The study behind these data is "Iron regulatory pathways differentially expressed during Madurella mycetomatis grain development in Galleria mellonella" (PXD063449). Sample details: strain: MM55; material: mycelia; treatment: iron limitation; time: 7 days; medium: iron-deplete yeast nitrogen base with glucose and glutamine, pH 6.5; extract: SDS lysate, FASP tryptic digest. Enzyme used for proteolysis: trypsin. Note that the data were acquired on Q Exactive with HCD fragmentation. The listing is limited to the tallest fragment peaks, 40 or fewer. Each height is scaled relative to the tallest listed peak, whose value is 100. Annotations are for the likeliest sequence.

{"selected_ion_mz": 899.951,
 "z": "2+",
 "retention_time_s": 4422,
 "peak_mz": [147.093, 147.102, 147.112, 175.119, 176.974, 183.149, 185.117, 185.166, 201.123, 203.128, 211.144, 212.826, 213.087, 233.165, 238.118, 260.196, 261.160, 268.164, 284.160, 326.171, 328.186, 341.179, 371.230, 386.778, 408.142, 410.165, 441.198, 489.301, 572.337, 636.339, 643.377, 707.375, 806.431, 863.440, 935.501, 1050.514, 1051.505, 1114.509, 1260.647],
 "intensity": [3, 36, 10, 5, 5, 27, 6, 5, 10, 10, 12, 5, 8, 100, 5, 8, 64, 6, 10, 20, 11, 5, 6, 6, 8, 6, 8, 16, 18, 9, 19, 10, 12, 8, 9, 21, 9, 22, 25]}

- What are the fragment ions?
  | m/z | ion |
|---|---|
| 233.165 | a2 |
| 261.160 | b2 |
| 183.149 | int. PI-CO |
| 1260.647 | y11-CH4SO |
| 1114.509 | y9 |
| 1050.514 | y9-CH4SO |
| 326.171 | int. DPI |
| 643.377 | y6-CH4SO |
| 572.337 | y5-CH4SO |
| 489.301 | y4 |
| 211.144 | int. PI |
| 328.186 | int. LVD |
| 147.112 | y1 |
| 707.375 | y6 |
| 636.339 | y5 |
| 260.196 | y2 |
| 441.198 | int. DPID |
| 408.142 | int. DEY |
| 213.087 | int. DP |
| 371.230 | y3-NH3 |

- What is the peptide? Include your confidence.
  FLVDPIDEYAM(+15.99)TQLK
Confidence in the match: 0.99
Other candidates: none

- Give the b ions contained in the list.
  b2.